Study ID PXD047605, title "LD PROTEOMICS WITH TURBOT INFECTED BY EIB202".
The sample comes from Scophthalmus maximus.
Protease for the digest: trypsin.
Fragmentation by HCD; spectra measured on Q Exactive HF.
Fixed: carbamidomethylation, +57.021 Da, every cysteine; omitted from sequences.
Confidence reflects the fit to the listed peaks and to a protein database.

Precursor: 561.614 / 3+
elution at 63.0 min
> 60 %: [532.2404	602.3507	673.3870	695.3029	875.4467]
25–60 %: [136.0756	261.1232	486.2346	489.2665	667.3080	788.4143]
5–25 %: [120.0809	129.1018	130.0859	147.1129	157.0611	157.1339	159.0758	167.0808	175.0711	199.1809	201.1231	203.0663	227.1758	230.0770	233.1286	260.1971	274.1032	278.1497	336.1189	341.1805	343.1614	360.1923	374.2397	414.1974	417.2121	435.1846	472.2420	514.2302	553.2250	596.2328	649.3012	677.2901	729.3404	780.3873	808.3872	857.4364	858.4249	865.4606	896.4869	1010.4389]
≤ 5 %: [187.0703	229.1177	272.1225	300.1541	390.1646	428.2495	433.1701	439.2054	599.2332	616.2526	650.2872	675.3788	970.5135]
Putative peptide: PYVGDYLSDAIDNIK (99%)
Explained intensity: 85%; Bonds covered: 13 of 14; Measured neutral mass: 1681.820 Da
Interpreted peaks: 129.1018 [y1-H2O]; 130.0859 [y1-NH3]; 136.0756 [imm Y]; 147.1129 [y1]; 159.0758 [int. DA-CO]; 175.0711 [int. SD-CO]; 187.0703 [int. DA]; 201.1231 [int. LS]; 203.0663 [int. SD]; 229.1177 [int. ID]; 230.0770 [int. DN]; 233.1286 [a2]; 260.1971 [y2]; 261.1232 [b2]; 272.1225 [int. VGD]; 274.1032 [int. SDA]; 300.1541 [int. DAI]; 336.1189 [int. GDY]; 343.1614 [int. IDN]; 360.1923 [b3]; 374.2397 [y3]; 414.1974 [int. AIDN]; 417.2121 [b4]; 435.1846 [int. YVGD]; 472.2420 [y4-NH3]; 489.2665 [y4]; 514.2302 [b5-H2O]; 532.2404 [b5]; 602.3507 [y5]; 667.3080 [a6]; 673.3870 [y6]; 677.2901 [b6-H2O]; 695.3029 [b6]; 780.3873 [a7]; 788.4143 [y7]; 808.3872 [b7]; 857.4364 [y8-H2O]; 858.4249 [y8-NH3]; 875.4467 [y8]; 970.5135 [y9-H2O]; 1010.4389 [b9]